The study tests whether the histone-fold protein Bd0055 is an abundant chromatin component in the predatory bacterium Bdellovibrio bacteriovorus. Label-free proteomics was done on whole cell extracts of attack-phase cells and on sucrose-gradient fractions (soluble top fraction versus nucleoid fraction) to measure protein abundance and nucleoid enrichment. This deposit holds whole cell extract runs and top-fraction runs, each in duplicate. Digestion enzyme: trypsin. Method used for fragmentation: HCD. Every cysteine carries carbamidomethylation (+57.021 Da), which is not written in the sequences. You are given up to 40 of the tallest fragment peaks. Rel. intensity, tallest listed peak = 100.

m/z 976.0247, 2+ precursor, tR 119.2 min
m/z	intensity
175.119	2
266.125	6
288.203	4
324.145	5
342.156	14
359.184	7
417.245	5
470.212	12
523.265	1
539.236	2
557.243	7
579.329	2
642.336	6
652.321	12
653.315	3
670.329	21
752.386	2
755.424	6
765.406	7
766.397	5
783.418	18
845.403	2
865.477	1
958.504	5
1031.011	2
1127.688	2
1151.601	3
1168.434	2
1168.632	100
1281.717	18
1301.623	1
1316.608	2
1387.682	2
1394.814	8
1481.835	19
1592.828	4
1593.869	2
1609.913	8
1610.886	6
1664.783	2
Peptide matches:
  FGHQSLIPLLNAQDELR (50%)
  FGHQSIIPLLNAQDELR (50%)
Precursor neutral mass: 1950.035 Da
Fragment matches (top candidate):
175.119,y1
266.125,HQ internal
288.203,y2
324.145,b3-H2O
342.156,b3
417.245,y3
470.212,b4
539.236,b5-H2O
557.243,b5
642.336,a6
652.321,b6-H2O
653.315,b6-NH3
670.329,b6
755.424,a7
765.406,b7-H2O
766.397,b7-NH3
783.418,b7
845.403,y7
865.477,y15-NH3 2+
958.504,y8
1151.601,y10-NH3
1168.632,y10
1281.717,y11
1394.814,y12
1481.835,y13
1609.913,y14